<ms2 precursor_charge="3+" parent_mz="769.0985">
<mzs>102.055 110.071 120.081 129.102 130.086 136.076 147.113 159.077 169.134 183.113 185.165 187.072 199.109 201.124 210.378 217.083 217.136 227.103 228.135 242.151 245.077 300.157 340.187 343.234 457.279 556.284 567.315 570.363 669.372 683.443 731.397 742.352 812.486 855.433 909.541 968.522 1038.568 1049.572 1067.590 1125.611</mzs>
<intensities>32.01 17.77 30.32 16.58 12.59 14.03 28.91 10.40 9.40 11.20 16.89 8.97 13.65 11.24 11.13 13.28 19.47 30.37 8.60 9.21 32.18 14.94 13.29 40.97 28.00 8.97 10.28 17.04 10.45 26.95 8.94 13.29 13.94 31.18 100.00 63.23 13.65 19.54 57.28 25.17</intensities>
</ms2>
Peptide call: no confident match
Neutral mass: 2304.274 Da

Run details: Sample source (organism): Bacillus subtilis subsp. subtilis str. 168. Enzyme: trypsin. Instrument = Q Exactive.